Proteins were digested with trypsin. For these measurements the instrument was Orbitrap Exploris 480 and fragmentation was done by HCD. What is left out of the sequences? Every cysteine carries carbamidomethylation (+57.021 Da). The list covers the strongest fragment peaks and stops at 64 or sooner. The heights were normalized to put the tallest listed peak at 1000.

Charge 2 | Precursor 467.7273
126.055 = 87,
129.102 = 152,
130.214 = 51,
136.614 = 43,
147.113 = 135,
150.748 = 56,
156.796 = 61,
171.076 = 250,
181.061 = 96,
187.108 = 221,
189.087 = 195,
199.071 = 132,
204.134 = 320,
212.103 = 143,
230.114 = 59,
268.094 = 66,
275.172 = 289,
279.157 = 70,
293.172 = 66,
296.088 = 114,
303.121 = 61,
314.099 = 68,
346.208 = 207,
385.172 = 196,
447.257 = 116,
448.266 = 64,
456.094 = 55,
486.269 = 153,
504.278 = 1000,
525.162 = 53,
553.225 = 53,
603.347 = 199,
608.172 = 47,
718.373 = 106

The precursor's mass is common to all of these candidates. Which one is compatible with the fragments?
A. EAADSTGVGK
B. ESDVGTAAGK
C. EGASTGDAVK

Answer: B (ESDVGTAAGK). How many b and y ions does each candidate match? 2 for A, 8 for B and 1 for C.

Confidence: 99%
Peak identities: 129.102 = y1-H2O | 147.113 = y1 | 187.108 = y2-NH3 | 189.087 = a2 | 199.071 = b2-H2O | 204.134 = y2 | 212.103 = internal-GTA-H2O | 230.114 = internal-GTA | 275.172 = y3 | 293.172 = y7-H2O^2 | 314.099 = b3-H2O | 346.208 = y4 | 447.257 = y5 | 486.269 = y6-H2O | 504.278 = y6 | 603.347 = y7 | 718.373 = y8